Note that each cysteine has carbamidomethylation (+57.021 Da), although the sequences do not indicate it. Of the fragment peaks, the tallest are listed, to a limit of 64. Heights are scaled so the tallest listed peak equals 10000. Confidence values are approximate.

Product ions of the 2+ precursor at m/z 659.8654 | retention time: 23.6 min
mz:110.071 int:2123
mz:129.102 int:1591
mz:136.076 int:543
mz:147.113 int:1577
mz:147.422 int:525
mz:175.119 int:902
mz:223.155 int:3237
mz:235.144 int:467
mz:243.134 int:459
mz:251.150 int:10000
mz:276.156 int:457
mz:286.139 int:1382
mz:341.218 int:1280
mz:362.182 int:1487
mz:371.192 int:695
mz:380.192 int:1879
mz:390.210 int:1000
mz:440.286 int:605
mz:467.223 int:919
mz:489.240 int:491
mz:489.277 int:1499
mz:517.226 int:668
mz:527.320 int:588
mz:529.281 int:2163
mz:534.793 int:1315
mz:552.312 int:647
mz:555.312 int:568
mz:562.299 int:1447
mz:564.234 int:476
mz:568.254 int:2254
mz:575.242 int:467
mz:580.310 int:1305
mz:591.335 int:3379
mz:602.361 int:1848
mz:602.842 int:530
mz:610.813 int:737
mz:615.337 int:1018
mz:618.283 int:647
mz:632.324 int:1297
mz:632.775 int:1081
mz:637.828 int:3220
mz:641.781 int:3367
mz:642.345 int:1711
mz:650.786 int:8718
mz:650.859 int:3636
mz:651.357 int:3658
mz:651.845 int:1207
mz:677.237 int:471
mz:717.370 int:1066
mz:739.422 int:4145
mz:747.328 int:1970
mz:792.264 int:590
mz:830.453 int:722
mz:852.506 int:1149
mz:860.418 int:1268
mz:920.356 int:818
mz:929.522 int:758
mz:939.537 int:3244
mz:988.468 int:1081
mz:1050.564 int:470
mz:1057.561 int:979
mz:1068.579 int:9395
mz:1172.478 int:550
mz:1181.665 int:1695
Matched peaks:
175.119	y1 +R
390.210	y3 +QS
489.277	y4 +V
602.361	y5 +I
739.422	y6 +H
852.506	y7 +I
939.537	y8 +S
1068.579	y9 +E
534.793	y9^2
1181.665	y10 +L
591.335	y10^2
251.150	b2 +HL
380.192	b3 +E
467.223	b4 +S
580.310	b5 +I
717.370	b6 +H
830.453	b7 +I
929.522	b8 +V
1050.564	y9-H2O
362.182	b3-H2O
562.299	b5-H2O
223.155	a2
552.312	a5
650.859	prec-H2O^2
651.357	prec-NH3^2
243.134	int. LE
341.218	int. IVQ
110.071	H immonium
Sequence: HLESIHIVQSR
Certainty: very strong, 99%
Other candidates: none close
Share of listed intensity explained: 58%; Bond coverage: 9 of 10; Precursor neutral mass: 1317.716 Da; Order not fixed by the main ion series: Q9-S10

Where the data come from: Fragmentation technique: HCD. These are synthetic peptides, not a digest.